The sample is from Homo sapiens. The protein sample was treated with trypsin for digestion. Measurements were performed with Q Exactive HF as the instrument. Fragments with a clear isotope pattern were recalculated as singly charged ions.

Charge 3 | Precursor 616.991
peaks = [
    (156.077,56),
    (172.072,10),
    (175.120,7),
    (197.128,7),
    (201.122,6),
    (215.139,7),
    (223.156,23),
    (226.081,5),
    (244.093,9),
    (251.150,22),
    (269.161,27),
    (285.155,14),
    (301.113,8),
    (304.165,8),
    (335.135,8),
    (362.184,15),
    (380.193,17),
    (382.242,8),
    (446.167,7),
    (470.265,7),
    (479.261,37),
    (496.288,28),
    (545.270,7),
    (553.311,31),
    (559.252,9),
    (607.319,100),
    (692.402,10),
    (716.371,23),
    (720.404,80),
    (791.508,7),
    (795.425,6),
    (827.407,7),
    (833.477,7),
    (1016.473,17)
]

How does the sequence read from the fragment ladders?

The precursor is at m/z 616.991, its charge is 3+, and its neutral mass is 1847.951 Da.

y ions in order from the C-terminus, measured from water plus a proton (19.018):
y1 156.077: +137.059 = H
y2 269.161: +113.084 = L/I
y3 382.242: +113.081 = L/I
y4 496.288: +114.046 = N
y5 553.311: +57.023 = G
y6 716.371: +163.060 = Y
y 1016.473: +300.102 = a stretch that the mass alone does not identify
Remaining mass between the last y ion and MH+: 832.49 = a stretch that the mass alone does not identify

Reading the b ions from the N-terminus, with a proton (1.007) as the start:
b2 251.150: +250.143 = possibly H + L/I (order not shown)
b3 380.193: +129.043 = E
b4 479.261: +99.068 = V
b5 607.319: +128.058 = Q
b6 720.404: +113.085 = L/I

Given the precursor mass, the b ion at 720.404 and the y ion at 1016.473 break bonds that are 113.09 apart: L/I

So far the sequence reads [gap 250.143]EVQLL[gap 300.102]YGNLLH, with masses in place of the unread parts. Leu and Ile weigh the same, so both are written L.

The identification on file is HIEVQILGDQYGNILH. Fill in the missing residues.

- HI: calculated 250.143, observed 250.143
- GDQ: calculated 300.107, observed 300.102
Peptide mass: 1847.953 Da (calculated).

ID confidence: 99%
Fragment ions:
m/z 607.319: b5
m/z 720.404: b6
m/z 156.077: y1
m/z 479.261: b4
m/z 553.311: y5
m/z 496.288: y4
m/z 269.161: y2
m/z 223.156: a2
m/z 716.371: y6
m/z 251.150: b2
m/z 1016.473: y9
m/z 380.193: b3
m/z 362.184: b3-H2O
m/z 285.155: internal GNI
m/z 172.072: internal GN
m/z 244.093: internal DQ
m/z 301.113: internal GDQ
m/z 382.242: y3
m/z 304.165: b5 2+
m/z 335.135: internal YGN
m/z 827.407: y7-NH3